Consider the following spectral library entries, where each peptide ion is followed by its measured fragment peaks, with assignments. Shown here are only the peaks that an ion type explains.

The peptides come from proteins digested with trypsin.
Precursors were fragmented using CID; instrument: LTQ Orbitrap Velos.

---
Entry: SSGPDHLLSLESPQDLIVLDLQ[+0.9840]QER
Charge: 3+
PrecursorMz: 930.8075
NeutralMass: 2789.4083
mz_values: [432.218,561.261,674.344,782.362,784.420,789.371,807.394,827.936,829.909,838.907,884.451,885.420,886.448,892.446,895.450,902.455,944.989,983.518,984.499,992.524,1001.525,1059.041,1106.581,1114.612,1115.592,1136.557,1180.104,1223.575,1244.129,1308.655]
intensity_values: [15,29,20,7,14,72,9,12,9,32,5,4,16,5,61,44,20,7,5,16,100,21,7,22,38,13,31,7,14,11]
assignment: ["y3","y4","y5","b15++","y13++","y6","b8","y14++","b16-H2O++","b16++","y7-H2O","y7-NH3","b17-H2O++","y15++","b17++","y7","b18++","y8-H2O","y8-NH3","y17++","y8","b20++","b21-H2O++","y9","b21++","b11","b22++","b12","b23++","b24++"]
Confidence in the match: highly likely